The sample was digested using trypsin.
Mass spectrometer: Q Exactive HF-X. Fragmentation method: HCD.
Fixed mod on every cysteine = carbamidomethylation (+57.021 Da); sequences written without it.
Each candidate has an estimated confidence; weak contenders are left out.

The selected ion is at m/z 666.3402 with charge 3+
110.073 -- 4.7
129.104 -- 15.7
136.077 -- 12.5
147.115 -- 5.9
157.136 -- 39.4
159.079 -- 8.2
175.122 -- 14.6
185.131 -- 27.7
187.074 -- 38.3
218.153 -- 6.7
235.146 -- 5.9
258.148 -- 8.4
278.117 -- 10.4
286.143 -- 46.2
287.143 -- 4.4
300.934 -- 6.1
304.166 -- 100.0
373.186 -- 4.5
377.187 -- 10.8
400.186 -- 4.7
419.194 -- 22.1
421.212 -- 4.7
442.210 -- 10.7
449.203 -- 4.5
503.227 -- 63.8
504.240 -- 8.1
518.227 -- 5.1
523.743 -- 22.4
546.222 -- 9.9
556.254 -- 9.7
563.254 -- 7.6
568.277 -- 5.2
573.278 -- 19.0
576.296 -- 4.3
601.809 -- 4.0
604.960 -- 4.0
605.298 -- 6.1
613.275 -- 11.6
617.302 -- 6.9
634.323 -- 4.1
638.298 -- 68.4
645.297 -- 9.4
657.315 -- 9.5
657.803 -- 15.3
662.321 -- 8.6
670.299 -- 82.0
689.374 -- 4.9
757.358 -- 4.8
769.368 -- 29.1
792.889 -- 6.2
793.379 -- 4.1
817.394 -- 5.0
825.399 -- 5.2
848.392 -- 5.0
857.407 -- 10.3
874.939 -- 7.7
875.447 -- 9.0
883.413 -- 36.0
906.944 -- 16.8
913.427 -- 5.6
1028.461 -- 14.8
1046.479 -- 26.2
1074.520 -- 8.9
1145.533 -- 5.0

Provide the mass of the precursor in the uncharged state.
It is 1995.999 Da, since (m/z − 1.00728) × 3 gives that value.

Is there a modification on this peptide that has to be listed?
Yes. Modification entry: oxidation on M12.

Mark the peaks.
147.115 y1 +K; 218.153 y2 +A; 576.296 y5 +TQE; 689.374 y6 +L; 757.358 y13 2+; 792.889 y14 2+ +A; 857.407 y15 2+ +E; 906.944 y16 2+ +V; 604.960 y16 3+; 185.131 b2 +AL; 1074.520 b10; 129.104 y1-H2O; 504.240 y9-NH3 2+; 568.277 y10-NH3 2+; 848.392 y15-H2O 2+; 874.939 y16-CH4SO 2+; 817.394 b15-NH3 2+; 157.136 a2; 110.073 immonium H; 605.298 y16 3+ iso1; 875.447 y16-CH4SO 2+ iso1

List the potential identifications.
ALVEAHHSQTSM[Oxidation]LTQEAK (confidence 99%)